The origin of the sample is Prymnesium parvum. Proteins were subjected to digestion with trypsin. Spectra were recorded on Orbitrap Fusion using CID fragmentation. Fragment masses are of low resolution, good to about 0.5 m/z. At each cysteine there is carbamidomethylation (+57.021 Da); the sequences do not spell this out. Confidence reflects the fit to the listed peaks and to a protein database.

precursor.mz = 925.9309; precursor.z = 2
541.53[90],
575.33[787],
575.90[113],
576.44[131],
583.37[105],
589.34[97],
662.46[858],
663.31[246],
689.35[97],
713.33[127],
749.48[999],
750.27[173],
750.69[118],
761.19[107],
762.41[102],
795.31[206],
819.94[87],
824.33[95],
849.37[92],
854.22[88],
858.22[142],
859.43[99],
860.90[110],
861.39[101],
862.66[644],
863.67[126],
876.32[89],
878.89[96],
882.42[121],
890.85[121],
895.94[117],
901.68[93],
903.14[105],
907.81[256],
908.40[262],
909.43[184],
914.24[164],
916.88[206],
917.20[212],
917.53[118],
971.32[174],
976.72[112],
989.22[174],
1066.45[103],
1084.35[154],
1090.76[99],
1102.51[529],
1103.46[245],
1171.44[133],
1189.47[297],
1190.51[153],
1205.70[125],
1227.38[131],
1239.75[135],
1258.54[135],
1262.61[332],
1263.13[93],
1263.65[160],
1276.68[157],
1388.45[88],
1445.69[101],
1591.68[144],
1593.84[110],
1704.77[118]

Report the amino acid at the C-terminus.
K, lysine.

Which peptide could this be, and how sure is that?
DAASDEGDDLLSSPAFLK, probability 99%

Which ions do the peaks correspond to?
- 575.33: y5
- 662.46: y6
- 749.48: y7
- 862.66: y8
- 1090.76: y10
- 1205.70: y11
- 1262.61: y12
- 1593.84: y15
- 589.34: b6
- 761.19: b8
- 876.32: b9
- 989.22: b10
- 1102.51: b11
- 1189.47: b12
- 1276.68: b13
- 1591.68: b16
- 1704.77: b17
- 858.22: b9-H2O
- 971.32: b10-H2O
- 1084.35: b11-H2O
- 1171.44: b12-H2O
- 1258.54: b13-H2O
- 917.20: precursor-H2O++
- 663.31: y6 isotope
- 863.67: y8 isotope
- 1103.46: b11 isotope
- 1190.51: b12 isotope

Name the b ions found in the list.
b6, b8, b9, b10, b11, b12, b13, b16 and b17.